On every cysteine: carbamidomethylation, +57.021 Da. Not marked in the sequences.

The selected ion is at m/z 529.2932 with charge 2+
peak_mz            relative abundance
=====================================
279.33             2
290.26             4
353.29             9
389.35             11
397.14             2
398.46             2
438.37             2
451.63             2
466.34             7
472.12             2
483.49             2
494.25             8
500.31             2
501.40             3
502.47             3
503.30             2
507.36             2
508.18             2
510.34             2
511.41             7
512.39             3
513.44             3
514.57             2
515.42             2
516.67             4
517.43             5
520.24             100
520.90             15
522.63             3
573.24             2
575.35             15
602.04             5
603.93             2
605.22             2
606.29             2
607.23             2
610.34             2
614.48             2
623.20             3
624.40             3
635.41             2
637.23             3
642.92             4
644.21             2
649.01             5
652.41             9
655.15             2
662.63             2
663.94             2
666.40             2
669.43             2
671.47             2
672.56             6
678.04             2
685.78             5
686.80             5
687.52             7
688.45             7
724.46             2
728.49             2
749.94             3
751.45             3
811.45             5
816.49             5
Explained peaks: y2 290.26; b3-17 353.29; y3 389.35; b4-17 466.34; parent-18^2+ 520.24; y4 575.35; b5-17 652.41; b5 669.43; y5 688.45; b6-17 751.45; y6 816.49
Call: QLQLWVDR
Match confidence: 99%
Modifications: none; Molecular formula: C48H76N14O13; Precursor error: +0.2 ppm; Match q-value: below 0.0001; Observed mass: 1056.572 Da; Order not shown by the fragments: Q1-L2, D7-R8

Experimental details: The sample originates from Magallana gigas. The sample: material: gill mitochondria; extract: phosphoprotein-enriched mitochondrial proteins. Protein digestion was performed with trypsin. Expect fragment mass errors of up to 0.5 m/z.